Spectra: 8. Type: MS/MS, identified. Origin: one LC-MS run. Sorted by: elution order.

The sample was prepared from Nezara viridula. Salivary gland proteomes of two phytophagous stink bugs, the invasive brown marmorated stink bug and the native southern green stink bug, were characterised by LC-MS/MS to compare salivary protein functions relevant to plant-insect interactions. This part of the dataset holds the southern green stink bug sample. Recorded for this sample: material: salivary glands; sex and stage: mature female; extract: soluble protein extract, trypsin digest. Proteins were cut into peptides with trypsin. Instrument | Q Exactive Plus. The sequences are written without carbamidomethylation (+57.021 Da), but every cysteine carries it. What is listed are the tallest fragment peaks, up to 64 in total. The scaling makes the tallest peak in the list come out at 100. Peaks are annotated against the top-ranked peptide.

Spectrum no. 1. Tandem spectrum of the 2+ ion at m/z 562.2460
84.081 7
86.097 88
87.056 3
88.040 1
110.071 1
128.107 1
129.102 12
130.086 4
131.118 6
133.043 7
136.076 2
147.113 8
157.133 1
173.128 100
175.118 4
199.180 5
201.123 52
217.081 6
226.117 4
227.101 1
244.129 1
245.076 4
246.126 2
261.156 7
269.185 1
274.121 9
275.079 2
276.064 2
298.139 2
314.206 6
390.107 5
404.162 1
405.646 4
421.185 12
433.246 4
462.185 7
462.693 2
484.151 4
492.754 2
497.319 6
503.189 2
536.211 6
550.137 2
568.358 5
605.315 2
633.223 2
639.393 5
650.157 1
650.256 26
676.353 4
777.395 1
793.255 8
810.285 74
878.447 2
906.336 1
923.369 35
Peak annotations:
84.081 Imm-K-NH3
86.097 Imm-L/I
87.056 Imm-N
88.040 Imm-D
129.102 y1-H2O
130.086 y1-NH3
133.043 Imm-C(cam)
147.113 y1
173.128 a2
201.123 b2
244.129 y2-NH3
246.126 int. IC-CO
261.156 y2
274.121 int. IC
275.079 int. CN
276.064 int. DC
314.206 b3
390.107 int. CND
404.162 y3-NH3
405.646 y6²⁺
421.185 y3
462.185 y7²⁺
503.189 int. ICND
536.211 y4
550.137 int. CNDC
633.223 y5-NH3
650.256 y5
793.255 y6-NH3
810.285 y6
906.336 y7-NH3
923.369 y7
ID: SLICNDCNK 0.99
Backbone bonds with an ion: 7 of 8
Stretches of unproven order: S1-L2

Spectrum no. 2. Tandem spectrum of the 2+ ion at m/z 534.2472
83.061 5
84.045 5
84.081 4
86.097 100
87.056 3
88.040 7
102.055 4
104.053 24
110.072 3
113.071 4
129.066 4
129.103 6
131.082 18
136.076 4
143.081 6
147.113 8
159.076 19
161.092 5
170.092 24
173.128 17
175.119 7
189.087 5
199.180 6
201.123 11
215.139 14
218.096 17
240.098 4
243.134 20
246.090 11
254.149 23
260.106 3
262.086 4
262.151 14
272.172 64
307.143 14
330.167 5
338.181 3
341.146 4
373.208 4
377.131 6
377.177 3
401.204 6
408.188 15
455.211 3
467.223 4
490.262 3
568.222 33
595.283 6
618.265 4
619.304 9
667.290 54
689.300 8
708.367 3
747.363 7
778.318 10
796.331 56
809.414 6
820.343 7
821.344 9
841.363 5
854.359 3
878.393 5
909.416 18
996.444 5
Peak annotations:
84.045 Imm-E-H2O
84.081 Imm-K-NH3
86.097 Imm-L/I
102.055 Imm-E
129.103 y1-H2O
131.082 a2
147.113 y1
159.076 b2
173.128 int. SL-CO
201.123 int. SL
215.139 int. LE-CO
243.134 int. LE
254.149 b3-H2O
260.106 int. VC
262.086 int. CT
307.143 y2
330.167 int. SLE
373.208 a4
401.204 b4
408.188 y3
455.211 y7²⁺
568.222 y4
667.290 y5
778.318 y6-H2O
796.331 y6
909.416 y7
996.444 y8
ID: ASLEVCTCK 0.99
Backbone bonds with an ion: 8 of 8
Stretches of unproven order: none
Probable second peptide in the scan: NMMAACDPR, charge 2, m/z 533.22; its peaks: y1 175.119, b2 246.090, y2 272.172, b3 377.131, y5 618.265, y6 689.300, y7 820.343

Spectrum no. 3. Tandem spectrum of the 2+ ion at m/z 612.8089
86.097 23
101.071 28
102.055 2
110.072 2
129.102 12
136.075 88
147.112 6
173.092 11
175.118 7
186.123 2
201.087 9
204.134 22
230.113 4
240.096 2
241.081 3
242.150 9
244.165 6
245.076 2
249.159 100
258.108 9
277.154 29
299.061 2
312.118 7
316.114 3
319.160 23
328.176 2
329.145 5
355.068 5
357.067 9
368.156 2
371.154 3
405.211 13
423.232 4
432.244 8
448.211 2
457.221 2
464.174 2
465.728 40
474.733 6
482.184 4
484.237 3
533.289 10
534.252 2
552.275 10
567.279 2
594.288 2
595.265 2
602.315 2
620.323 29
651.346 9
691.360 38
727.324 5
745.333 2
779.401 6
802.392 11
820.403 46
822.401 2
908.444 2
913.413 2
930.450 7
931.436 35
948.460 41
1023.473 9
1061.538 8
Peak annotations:
86.097 Imm-L/I
101.071 Imm-Q
102.055 Imm-E
129.102 y1-H2O
136.075 Imm-Y
147.112 y1
173.092 int. EA-CO
186.123 y2-H2O
201.087 int. EA
204.134 y2
230.113 int. QE-CO
240.096 int. QE-H2O
242.150 int. LQ
249.159 a2
258.108 int. QE
277.154 b2
319.160 y3
329.145 int. QEA
405.211 b3
432.244 y4
465.728 y9-H2O²⁺
474.733 y9²⁺
533.289 y5
534.252 b4
602.315 y6-H2O
620.323 y6
691.360 y7
802.392 y8-H2O
820.403 y8
930.450 y9-H2O
931.436 y9-NH3
948.460 y9
1061.538 y10
ID: YLQEASTIDGK 0.99
Backbone bonds with an ion: 10 of 10
Stretches of unproven order: none

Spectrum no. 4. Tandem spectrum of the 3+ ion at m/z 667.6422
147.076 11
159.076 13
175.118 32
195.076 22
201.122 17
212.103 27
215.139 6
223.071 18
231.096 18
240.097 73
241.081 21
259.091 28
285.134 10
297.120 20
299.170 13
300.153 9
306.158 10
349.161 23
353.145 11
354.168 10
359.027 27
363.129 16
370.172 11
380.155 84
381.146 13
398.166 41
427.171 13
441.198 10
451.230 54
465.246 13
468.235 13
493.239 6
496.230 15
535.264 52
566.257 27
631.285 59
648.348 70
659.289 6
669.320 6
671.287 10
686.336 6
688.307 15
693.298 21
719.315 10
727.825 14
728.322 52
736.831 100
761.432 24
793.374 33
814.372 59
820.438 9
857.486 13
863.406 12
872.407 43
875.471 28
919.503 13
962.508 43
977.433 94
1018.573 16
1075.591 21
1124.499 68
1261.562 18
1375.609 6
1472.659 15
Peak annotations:
159.076 int. GT
175.118 y1
212.103 int. PN
215.139 int. TL
240.097 b2-H2O
241.081 b2-NH3
285.134 int. HF
297.120 b3-H2O
349.161 int. PNH
398.166 b4-H2O
451.230 y3
496.230 int. PNHF
566.257 y4
631.285 y9²⁺
659.289 int. PNHFY
688.307 y10²⁺
727.825 y11-H2O²⁺
728.322 y11-NH3²⁺
736.831 y11²⁺
793.374 y12²⁺
814.372 y6
863.406 y14-H2O²⁺
872.407 y14²⁺
977.433 y7
1124.499 y8
1261.562 y9
1375.609 y10
1472.659 y11
ID: EQGTLPNHFYFTDFER 0.99
Backbone bonds with an ion: 11 of 15
Stretches of unproven order: E1-Q2, G3-T4, F11-T12, F14-E15
Probable second peptide in the scan: EELSNILTQMR, charge 2, m/z 667.34; its peaks: b2 259.091, y2 306.158, y4 535.264, y5 648.348, b6 686.336, y6 761.432, y7 875.471, y8 962.508, y9 1075.591

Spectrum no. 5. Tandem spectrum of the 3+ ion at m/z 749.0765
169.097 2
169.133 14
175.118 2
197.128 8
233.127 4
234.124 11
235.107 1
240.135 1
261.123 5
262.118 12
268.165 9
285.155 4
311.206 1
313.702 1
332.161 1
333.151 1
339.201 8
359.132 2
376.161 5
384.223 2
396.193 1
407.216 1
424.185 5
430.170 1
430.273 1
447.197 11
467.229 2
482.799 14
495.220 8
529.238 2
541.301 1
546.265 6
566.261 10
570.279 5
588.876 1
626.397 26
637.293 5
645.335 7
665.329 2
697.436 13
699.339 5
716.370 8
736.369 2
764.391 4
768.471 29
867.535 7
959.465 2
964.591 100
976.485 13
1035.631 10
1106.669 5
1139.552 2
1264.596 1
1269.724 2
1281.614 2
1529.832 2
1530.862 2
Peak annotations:
169.097 int. AP
169.133 int. PV-CO
175.118 y1
197.128 int. PV
233.127 int. PY-CO
234.124 a2
235.107 int. YA
240.135 int. AAP
261.123 int. PY
262.118 b2
268.165 int. VAP
285.155 int. NAV
313.702 y6²⁺
332.161 int. APY
339.201 int. AAPV
359.132 b3-NH3
376.161 b3
384.223 int. NAVV
424.185 int. PYY
430.170 b4-NH3
430.273 y4
447.197 b4
482.799 y10²⁺
495.220 int. APYY
529.238 b5-NH3
546.265 b5
566.261 int. PYYAA
626.397 y6
645.335 b6
697.436 y7
699.339 b7-NH3
716.370 b7
768.471 y8
867.535 y9
959.465 b9-NH3
964.591 y10
976.485 b9
1035.631 y11
1106.669 y12
1139.552 b10
1264.596 b12-NH3
1269.724 y13
1281.614 b12
1529.832 y15
ID: NFNAVVAPYYAAPVAAPVLAAR 0.99
Backbone bonds with an ion: 16 of 21
Stretches of unproven order: N1-F2, P8-Y9, P17-V18, L19-A21

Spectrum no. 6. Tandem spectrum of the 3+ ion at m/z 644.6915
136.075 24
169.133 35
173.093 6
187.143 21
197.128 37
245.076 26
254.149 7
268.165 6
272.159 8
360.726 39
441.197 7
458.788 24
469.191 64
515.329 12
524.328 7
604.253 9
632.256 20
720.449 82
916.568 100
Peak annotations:
136.075 Imm-Y
173.093 int. AT
197.128 a2
245.076 int. ED
254.149 int. VAT-H2O
272.159 int. VAT
360.726 y6²⁺
441.197 a4
458.788 y8²⁺
469.191 b4
515.329 y9²⁺
524.328 y4
632.256 b5
720.449 y6
916.568 y8
ID: [Gln->pyro-Glu]-QLEDYVATLPVPVHVLR 0.90
Backbone bonds with an ion: 6 of 16
Stretches of unproven order: Q1-D4, V6-T8, P10-V11, P12-V13, H14-R17

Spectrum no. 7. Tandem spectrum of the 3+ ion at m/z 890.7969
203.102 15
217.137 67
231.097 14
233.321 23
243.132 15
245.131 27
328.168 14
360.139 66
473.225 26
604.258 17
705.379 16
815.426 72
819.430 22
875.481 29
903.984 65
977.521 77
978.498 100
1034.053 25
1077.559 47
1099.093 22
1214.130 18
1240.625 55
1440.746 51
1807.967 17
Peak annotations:
203.102 int. TE-CO
217.137 a2
231.097 int. TE
243.132 int. EI
245.131 b2
328.168 b3-H2O
360.139 int. TEE
473.225 int. TEEI
604.258 b5
815.426 y7
875.481 y15²⁺
903.984 y16²⁺
977.521 y17²⁺
978.498 y8
1034.053 y18²⁺
1077.559 y9
1240.625 y10
1440.746 y12
ID: LMTEEIFGPVLSIYVYPDKDVNK 0.90
Backbone bonds with an ion: 10 of 22
Stretches of unproven order: L1-M2, T3-E5, P9-L11, S12-I13, P17-K23

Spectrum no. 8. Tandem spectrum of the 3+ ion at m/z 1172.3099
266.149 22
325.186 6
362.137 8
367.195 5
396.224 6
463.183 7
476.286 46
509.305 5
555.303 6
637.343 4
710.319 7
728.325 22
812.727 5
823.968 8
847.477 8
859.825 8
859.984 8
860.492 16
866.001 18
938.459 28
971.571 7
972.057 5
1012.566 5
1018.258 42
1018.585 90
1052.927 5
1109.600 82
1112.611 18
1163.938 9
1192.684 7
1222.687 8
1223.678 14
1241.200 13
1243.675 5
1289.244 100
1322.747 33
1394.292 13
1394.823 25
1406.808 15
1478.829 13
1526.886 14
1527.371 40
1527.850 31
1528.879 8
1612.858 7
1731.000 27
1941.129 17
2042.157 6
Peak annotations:
266.149 int. PPA
325.186 int. PQV
362.137 b3
367.195 int. TPPA
396.224 int. PQVA
463.183 b4
476.286 int. PPAPL
509.305 int. PQVAL
555.303 y10²⁺
710.319 b7-H2O
728.325 b7
866.001 y16²⁺
938.459 b9
1012.566 y9
1109.600 y10
1222.687 y11
1289.244 y24²⁺
1394.292 y26²⁺
1406.808 y13
1526.886 y29²⁺
1731.000 y16
1941.129 y18
2042.157 y19
ID: TMETPPAPLPPPMITPLPQVALLPQHIITSGTR 0.90
Backbone bonds with an ion: 11 of 32
Stretches of unproven order: T1-E3, P5-A7, P8-L9, P10-I14, P16-L17, P18-V20, A21-L22, Q25-R33